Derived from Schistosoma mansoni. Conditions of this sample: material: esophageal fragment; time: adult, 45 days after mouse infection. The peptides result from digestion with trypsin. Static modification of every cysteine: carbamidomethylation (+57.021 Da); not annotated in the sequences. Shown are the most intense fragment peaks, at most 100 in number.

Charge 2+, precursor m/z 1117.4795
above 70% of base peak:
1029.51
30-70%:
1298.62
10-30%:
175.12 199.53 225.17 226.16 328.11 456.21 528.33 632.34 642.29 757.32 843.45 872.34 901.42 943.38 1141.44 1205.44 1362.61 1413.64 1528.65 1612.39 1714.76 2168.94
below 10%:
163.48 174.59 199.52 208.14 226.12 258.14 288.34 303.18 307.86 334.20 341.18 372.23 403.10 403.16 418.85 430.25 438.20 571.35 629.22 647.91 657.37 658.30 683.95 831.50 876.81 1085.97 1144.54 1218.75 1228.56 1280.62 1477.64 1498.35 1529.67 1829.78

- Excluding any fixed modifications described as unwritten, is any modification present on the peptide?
  Yes, record oxidation on M9.

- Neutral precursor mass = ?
  It is 2232.944 Da, since (m/z − 1.00728) × 2 gives that value.

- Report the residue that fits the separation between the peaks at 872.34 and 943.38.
  Observed difference: 71.04. Matching residue: alanine (A). Residue mass: 71.04.

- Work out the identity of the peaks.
  372.23: y3 | 528.33: y4 | 657.37: y5 | 843.45: y6 | 1029.51: y8 | 1144.54: y9 | 1362.61: y11 | 1477.64: y12 | 226.16: b2 | 341.18: b3 | 456.21: b4 | 642.29: b5 | 757.32: b6 | 872.34: b7 | 943.38: b8 | 1205.44: b10 | 258.14: y2-NH3 | 1298.62: y11-CH4SO | 1413.64: y12-CH4SO | 1829.78: y15-CH4SO | 208.14: b2-H2O | 438.20: b4-H2O | 1141.44: b10-CH4SO | 226.12: PQ internal | 328.11: PDD internal | 629.22: PDDWD internal

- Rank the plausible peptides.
  KPDDWDDAM[Oxidation]DGEWERPQK
Chance of being right: 0.99

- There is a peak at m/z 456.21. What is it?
  The signal at m/z 456.21 is annotated b4: the first 4 residues (KPDD), charge 1+.

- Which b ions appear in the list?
  b2, b3, b4, b5, b6, b7, b8 and b10.